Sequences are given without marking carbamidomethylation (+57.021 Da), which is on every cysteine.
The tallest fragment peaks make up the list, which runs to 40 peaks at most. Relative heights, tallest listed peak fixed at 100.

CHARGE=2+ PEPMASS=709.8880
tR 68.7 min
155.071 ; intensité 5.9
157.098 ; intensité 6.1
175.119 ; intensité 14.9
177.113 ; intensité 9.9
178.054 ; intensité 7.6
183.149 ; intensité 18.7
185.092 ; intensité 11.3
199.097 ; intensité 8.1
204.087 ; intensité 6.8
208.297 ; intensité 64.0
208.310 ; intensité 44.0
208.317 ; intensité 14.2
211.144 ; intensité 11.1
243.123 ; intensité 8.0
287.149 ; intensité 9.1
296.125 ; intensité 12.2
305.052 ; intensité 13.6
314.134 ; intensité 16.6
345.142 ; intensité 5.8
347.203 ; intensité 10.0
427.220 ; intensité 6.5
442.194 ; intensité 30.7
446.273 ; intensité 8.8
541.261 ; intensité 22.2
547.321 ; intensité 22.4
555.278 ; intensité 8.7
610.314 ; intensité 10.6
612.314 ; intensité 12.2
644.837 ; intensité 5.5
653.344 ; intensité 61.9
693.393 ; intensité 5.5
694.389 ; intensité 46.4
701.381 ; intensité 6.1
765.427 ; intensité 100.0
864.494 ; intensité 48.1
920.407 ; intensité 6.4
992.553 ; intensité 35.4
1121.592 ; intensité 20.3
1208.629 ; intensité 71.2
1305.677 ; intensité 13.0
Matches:
#1 IPSEQVAFTVTAR (firm)
Theoretical neutral mass: 1417.7565 Da | Precursor error: +3.5 ppm | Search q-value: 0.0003 | Organism: Mus musculus
Fragment assignments: PS-CO internal 157.098, y1+ 175.119, a2+ 183.149, PS internal 185.092, b2+ 211.144, PSE-H2O internal 296.125, PSE internal 314.134, SEQ internal 345.142, y3+ 347.203, b4+ 427.220, PSEQ internal 442.194, y4+ 446.273, PSEQV internal 541.261, y5+ 547.321, b5+ 555.278, y12-NH3++ 644.837, y12++ 653.344, y6+ 694.389, y7+ 765.427, y8+ 864.494, y9+ 992.553, y10+ 1121.592, y11+ 1208.629, y12+ 1305.677

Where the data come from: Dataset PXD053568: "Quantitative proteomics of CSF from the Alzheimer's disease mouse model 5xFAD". The origin of the sample is Mus musculus. Sample conditions: material: cerebrospinal fluid. Enzyme used for proteolysis: trypsin. Note that the data were acquired on Q Exactive HF with HCD fragmentation.